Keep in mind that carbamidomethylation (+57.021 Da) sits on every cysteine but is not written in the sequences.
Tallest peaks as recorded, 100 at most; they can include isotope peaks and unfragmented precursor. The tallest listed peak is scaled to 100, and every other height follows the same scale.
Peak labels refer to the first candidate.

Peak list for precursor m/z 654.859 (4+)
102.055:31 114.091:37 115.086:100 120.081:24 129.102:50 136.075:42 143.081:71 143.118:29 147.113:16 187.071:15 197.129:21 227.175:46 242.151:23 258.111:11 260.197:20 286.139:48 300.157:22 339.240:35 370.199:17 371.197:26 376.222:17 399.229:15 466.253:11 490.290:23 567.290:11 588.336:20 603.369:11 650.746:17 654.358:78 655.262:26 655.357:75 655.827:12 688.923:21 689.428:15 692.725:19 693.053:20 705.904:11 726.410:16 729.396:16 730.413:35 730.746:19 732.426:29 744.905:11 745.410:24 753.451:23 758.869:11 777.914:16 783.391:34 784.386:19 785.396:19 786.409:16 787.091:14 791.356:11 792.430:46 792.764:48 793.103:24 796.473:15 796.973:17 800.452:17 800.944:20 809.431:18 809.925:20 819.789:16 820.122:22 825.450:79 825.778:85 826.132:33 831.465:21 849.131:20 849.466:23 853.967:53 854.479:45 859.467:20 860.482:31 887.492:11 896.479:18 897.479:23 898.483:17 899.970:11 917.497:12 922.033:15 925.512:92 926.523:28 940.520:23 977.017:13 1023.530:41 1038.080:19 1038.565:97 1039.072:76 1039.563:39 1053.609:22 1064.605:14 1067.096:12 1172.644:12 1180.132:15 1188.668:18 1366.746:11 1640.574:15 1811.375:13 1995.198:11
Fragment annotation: 147.113 [y(1)]; 260.197 [y(2)]; 490.290 [y(4)]; 603.369 [y(5)]; 732.426 [y(6)]; 860.482 [y(7)]; 1023.530 [y(8)]; 925.512 [y(15) 2+]; 1038.565 [y(17) 2+]; 692.725 [y(17) 3+]; 730.413 [y(18) 3+]; 792.430 [y(20) 3+]; 825.450 [y(21) 3+]; 849.131 [y(22) 3+]; 143.081 [b(2)]; 242.151 [b(3)]; 786.409 [b(21) 3+]; 129.102 [y(1)-H2O]; 744.905 [y(12)-H2O 2+]; 809.431 [y(13)-NH3 2+]; 115.086 [a(2)]; 286.139 [int. VGE]; 300.157 [int. GEL]; 102.055 [imm E]; 136.075 [imm Y]; 730.746 [y(18) 3+ iso1]; 792.764 [y(20) 3+ iso1]; 793.103 [y(20) 3+ iso2]; 825.778 [y(21) 3+ iso1]; 849.466 [y(22) 3+ iso1]; 1039.072 [y(17) 2+ iso1]
Best candidate: AAVGELPEKSKLQEIYQELTELK 0.70 / AAVGELPEKSKLQEIYQELTQ(deam)LK 0.20
Neutral mass: 2615.407 Da

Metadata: Sample species: Homo sapiens. Digestion: trypsin. The spectra were recorded with HCD fragmentation.